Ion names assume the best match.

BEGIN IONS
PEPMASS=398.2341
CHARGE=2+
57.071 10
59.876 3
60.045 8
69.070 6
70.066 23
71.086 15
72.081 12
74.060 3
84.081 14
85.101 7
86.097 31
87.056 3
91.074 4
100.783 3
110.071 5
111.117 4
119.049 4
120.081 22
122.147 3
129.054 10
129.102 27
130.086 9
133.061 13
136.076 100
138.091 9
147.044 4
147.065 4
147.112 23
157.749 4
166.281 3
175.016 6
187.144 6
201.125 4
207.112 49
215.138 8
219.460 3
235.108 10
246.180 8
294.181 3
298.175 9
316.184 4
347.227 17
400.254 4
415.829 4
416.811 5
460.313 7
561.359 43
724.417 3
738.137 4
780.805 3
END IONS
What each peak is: 136.076 immonium Y, 207.112 a_2, 561.359 y_5, 86.097 immonium L/I, 129.102 y_1-H2O, 147.112 y_1, 347.227 y_3, 84.081 immonium K-NH3, 72.081 immonium V, 235.108 b_2, 298.175 TIT-H2O internal, 130.086 y_1-NH3, 246.180 y_2, 215.138 TI internal, 460.313 y_4, 187.144 TI-CO internal, 316.184 TIT internal, 201.125 TV internal, 74.060 immonium T, 724.417 y_6
Best candidate: AYTITVK
Probability correct: 0.99
PTMs: none
Monoisotopic mass: 794.4538 Da
Mass error: -0.2 ppm
Share of listed intensity explained: 66%
Cleavages seen: 6 of 6
Species: Flavobacterium johnsoniae
Observed mass: 794.454 Da

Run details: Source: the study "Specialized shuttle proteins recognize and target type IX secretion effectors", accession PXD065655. Species of origin: Flavobacterium johnsoniae. The sample: strain: CJ1827 (streptomycin-resistant derivative of ATCC 17061); material: cell lysate; medium: Casitone Yeast Extract (CYE); extract: anti-GFP co-immunoprecipitation after DSSO cross-linking. The protein sample was treated with trypsin for digestion. Run on Q Exactive Plus. Note that fragments of known charge are reported as if singly charged.